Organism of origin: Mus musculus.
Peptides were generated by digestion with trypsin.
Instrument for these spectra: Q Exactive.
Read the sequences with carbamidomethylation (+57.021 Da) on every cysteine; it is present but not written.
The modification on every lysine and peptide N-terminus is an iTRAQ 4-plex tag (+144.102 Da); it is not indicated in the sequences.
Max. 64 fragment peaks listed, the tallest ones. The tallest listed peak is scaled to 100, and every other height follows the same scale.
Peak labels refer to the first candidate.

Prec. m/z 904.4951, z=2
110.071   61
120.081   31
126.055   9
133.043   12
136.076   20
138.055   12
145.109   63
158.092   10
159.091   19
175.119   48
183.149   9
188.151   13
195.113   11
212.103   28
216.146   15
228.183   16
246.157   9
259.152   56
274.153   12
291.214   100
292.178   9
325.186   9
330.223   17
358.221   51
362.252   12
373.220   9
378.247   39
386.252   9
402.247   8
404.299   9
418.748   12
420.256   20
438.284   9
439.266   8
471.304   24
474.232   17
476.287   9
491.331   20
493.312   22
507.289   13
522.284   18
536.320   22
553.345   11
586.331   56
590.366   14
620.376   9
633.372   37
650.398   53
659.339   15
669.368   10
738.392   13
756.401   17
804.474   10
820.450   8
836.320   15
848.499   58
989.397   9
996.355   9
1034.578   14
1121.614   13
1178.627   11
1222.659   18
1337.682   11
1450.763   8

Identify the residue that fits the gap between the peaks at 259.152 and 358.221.
Gap 99.069: valine (V), residue mass 99.068.

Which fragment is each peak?
intact tag (145.109) | y1-NH3 (158.092) | imm W (159.091) | y1 (175.119) | PP internal (195.113) | b1 (259.152) | a2 (330.223) | b2 (358.221) | y4-H2O (438.284) | y4-NH3 (439.266) | b3 (471.304) | PPPAL internal (476.287) | y5-NH3 (536.320) | y5 (553.345) | b4 (586.331) | y6-NH3 (633.372) | y6 (650.398) | b5-H2O (669.368) | b6-H2O (756.401) | y8 (848.499) | y9 (1034.578) | y10 (1121.614) | y11 (1222.659) | y12 (1337.682) | y13 (1450.763)

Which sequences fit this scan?
NVLDTSWPTPPPALR [0.99]

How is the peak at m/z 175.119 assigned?
The signal at m/z 175.119 is annotated y1: the last residue (R), charge 1+.

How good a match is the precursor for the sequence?
+0.3 ppm, based on a calculated m/z of 904.4948.